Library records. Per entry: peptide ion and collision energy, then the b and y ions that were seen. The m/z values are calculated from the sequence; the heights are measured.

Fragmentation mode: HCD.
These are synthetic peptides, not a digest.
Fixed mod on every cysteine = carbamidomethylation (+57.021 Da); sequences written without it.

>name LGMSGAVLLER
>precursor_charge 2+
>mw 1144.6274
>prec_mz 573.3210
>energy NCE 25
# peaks
moz 171.113 | relInt 120 | id b2; moz 175.119 | relInt 80 | id y1; moz 302.153 | relInt 140 | id b3; moz 304.162 | relInt 140 | id y2; moz 389.185 | relInt 170 | id b4; moz 417.246 | relInt 210 | id y3; moz 422.748 | relInt 20 | id y8++; moz 446.207 | relInt 60 | id b5; moz 488.268 | relInt 280 | id y9++; moz 516.779 | relInt 40 | id y10++
moz 517.244 | relInt 110 | id b6; moz 530.330 | relInt 470 | id y4; moz 616.312 | relInt 120 | id b7; moz 629.398 | relInt 450 | id y5; moz 700.435 | relInt 210 | id y6; moz 729.396 | relInt 70 | id b8; moz 757.457 | relInt 729 | id y7; moz 842.480 | relInt 40 | id b9; moz 844.489 | relInt 999 | id y8; moz 971.523 | relInt 20 | id b10
moz 975.529 | relInt 160 | id y9; moz 1032.551 | relInt 360 | id y10

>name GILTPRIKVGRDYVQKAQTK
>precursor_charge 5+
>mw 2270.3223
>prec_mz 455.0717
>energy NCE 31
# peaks
moz 147.113 | relInt 180 | id y1; moz 171.113 | relInt 40 | id b2; moz 235.141 | relInt 10 | id y6+++; moz 248.160 | relInt 80 | id y2; moz 268.164 | relInt 20 | id y7+++; moz 288.179 | relInt 20 | id y5++; moz 352.208 | relInt 20 | id y6++; moz 376.219 | relInt 50 | id y3; moz 436.270 | relInt 20 | id b12+++; moz 440.292 | relInt 999 | id b8++
moz 447.256 | relInt 240 | id y4; moz 464.925 | relInt 60 | id y12+++; moz 483.274 | relInt 20 | id y8++; moz 490.624 | relInt 30 | id b13+++; moz 507.623 | relInt 240 | id y13+++; moz 523.647 | relInt 30 | id b14+++; moz 545.318 | relInt 140 | id y14+++; moz 566.333 | relInt 40 | id b15+++; moz 575.351 | relInt 100 | id y5; moz 647.349 | relInt 120 | id y11++
moz 653.901 | relInt 20 | id b12++; moz 696.883 | relInt 280 | id y12++; moz 703.410 | relInt 50 | id y6; moz 735.433 | relInt 30 | id b13++; moz 751.482 | relInt 30 | id b7; moz 760.931 | relInt 380 | id y13++; moz 784.967 | relInt 20 | id b14++; moz 817.473 | relInt 100 | id y14++; moz 848.996 | relInt 10 | id b15++

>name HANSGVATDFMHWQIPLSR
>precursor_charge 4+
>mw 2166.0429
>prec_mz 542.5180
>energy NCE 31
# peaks
moz 175.119 | relInt 90 | id y1; moz 209.103 | relInt 130 | id b2; moz 234.104 | relInt 60 | id b5++; moz 236.648 | relInt 140 | id y4++; moz 262.151 | relInt 50 | id y2; moz 283.638 | relInt 40 | id b6++; moz 319.156 | relInt 30 | id b7++; moz 323.146 | relInt 50 | id b3; moz 369.680 | relInt 20 | id b8++; moz 375.235 | relInt 70 | id y3
moz 410.178 | relInt 90 | id b4; moz 450.259 | relInt 20 | id y7++; moz 467.200 | relInt 809 | id b5; moz 472.288 | relInt 999 | id y4; moz 485.547 | relInt 20 | id b13+++; moz 518.788 | relInt 230 | id y8++; moz 566.268 | relInt 619 | id b6; moz 584.308 | relInt 70 | id y9++; moz 585.372 | relInt 170 | id y5; moz 634.777 | relInt 40 | id b12++
moz 637.305 | relInt 140 | id b7; moz 657.842 | relInt 160 | id y10++; moz 713.430 | relInt 240 | id y6; moz 715.356 | relInt 270 | id y11++; moz 727.817 | relInt 50 | id b13++; moz 765.880 | relInt 360 | id y12++; moz 791.846 | relInt 60 | id b14++; moz 801.398 | relInt 320 | id y13++; moz 850.932 | relInt 20 | id y14++; moz 853.380 | relInt 20 | id b9
moz 899.510 | relInt 300 | id y7; moz 1036.569 | relInt 120 | id y8; moz 1131.489 | relInt 40 | id b11; moz 1167.609 | relInt 20 | id y9

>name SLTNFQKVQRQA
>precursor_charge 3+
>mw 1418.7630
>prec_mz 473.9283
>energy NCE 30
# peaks
moz 201.123 | relInt 74 | id b2; moz 218.114 | relInt 21 | id y2; moz 301.174 | relInt 21 | id y5++; moz 365.222 | relInt 96 | id y6++; moz 374.215 | relInt 149 | id y3; moz 416.214 | relInt 32 | id b4; moz 429.251 | relInt 85 | id y7++; moz 502.273 | relInt 414 | id y4; moz 502.785 | relInt 446 | id y8++; moz 559.807 | relInt 999 | id y9++
moz 601.342 | relInt 457 | id y5; moz 601.836 | relInt 21 | id b10++; moz 610.331 | relInt 21 | id y10++; moz 665.865 | relInt 11 | id b11++; moz 729.437 | relInt 266 | id y6; moz 857.495 | relInt 149 | id y7; moz 1004.564 | relInt 64 | id y8; moz 1118.607 | relInt 21 | id y9

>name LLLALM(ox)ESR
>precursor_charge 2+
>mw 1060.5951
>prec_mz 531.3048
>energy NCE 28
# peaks
moz 175.119 | relInt 20 | id y1; moz 227.175 | relInt 699 | id b2; moz 262.151 | relInt 50 | id y2; moz 326.160 | relInt 110 | id y5++; moz 340.259 | relInt 160 | id b3; moz 361.679 | relInt 30 | id y6++; moz 391.194 | relInt 50 | id y3; moz 411.297 | relInt 100 | id b4; moz 418.221 | relInt 380 | id y7++; moz 474.763 | relInt 70 | id y8++
moz 524.381 | relInt 20 | id b5; moz 538.229 | relInt 190 | id y4; moz 651.313 | relInt 370 | id y5; moz 722.350 | relInt 679 | id y6; moz 835.434 | relInt 999 | id y7; moz 948.518 | relInt 90 | id y8

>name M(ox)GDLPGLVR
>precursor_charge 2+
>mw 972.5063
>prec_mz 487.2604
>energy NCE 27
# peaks
moz 175.119 | relInt 60 | id y1; moz 205.064 | relInt 240 | id b2; moz 271.176 | relInt 120 | id y5++; moz 274.187 | relInt 50 | id y2; moz 320.091 | relInt 460 | id b3; moz 327.719 | relInt 10 | id y6++; moz 387.271 | relInt 10 | id y3; moz 433.175 | relInt 100 | id b4; moz 444.293 | relInt 80 | id y4; moz 541.346 | relInt 999 | id y5
moz 654.430 | relInt 220 | id y6; moz 769.457 | relInt 120 | id y7; moz 826.478 | relInt 140 | id y8

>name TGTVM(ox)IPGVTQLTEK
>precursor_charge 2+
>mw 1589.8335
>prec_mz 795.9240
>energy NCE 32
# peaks
moz 147.113 | relInt 20 | id y1; moz 159.076 | relInt 20 | id b2; moz 260.124 | relInt 100 | id b3; moz 276.155 | relInt 10 | id y2; moz 359.193 | relInt 40 | id b4; moz 377.203 | relInt 50 | id y3; moz 486.772 | relInt 30 | id y9++; moz 490.287 | relInt 50 | id y4; moz 506.228 | relInt 120 | id b5; moz 618.346 | relInt 30 | id y5
moz 619.312 | relInt 50 | id b6; moz 719.393 | relInt 70 | id y6; moz 818.462 | relInt 20 | id y7; moz 875.483 | relInt 50 | id y8; moz 972.536 | relInt 999 | id y9; moz 1085.620 | relInt 120 | id y10; moz 1232.656 | relInt 90 | id y11